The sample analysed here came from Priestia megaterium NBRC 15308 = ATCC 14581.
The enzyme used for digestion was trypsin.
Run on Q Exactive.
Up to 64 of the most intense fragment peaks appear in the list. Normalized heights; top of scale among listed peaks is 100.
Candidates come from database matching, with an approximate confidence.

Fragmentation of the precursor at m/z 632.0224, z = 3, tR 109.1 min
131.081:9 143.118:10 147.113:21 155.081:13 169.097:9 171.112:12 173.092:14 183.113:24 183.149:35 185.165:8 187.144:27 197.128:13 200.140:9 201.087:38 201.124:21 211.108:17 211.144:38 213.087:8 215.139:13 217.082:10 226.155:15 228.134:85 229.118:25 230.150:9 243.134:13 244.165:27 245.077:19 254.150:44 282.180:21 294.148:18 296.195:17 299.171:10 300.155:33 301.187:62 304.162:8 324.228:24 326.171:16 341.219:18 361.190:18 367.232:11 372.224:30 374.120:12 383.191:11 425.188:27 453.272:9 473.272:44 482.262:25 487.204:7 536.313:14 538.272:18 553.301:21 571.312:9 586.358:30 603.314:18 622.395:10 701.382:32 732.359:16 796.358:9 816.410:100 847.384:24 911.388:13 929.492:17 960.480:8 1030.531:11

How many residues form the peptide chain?
It has 18 residues.

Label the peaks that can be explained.
147.113 -> y1 +K, 244.165 -> y2 +P, 301.187 -> y3 +G, 372.224 -> y4 +A, 473.272 -> y5 +T, 586.358 -> y6 +L, 701.382 -> y7 +D, 816.410 -> y8 +D, 929.492 -> y9 +I, 1030.531 -> y10 +T, 228.134 -> b2 +LN, 341.219 -> b3 +I, 622.395 -> b6 +APL, 226.155 -> y2-H2O, 211.108 -> b2-NH3, 200.140 -> a2, 282.180 -> int(IAP), 299.171 -> int(NIA), 324.228 -> int(PLL), 453.272 -> int(PLLE)

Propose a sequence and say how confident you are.
1. LNIAPLLETIDDLTAGPK - high, 99%
Likely co-fragmented peptide: ASLVEAVAELDEELMM[Oxidation]K [z=3] - 294.148 -> y2, 425.188 -> y3, 538.272 -> y4, 571.312 -> b6, 796.358 -> y6, 911.388 -> y7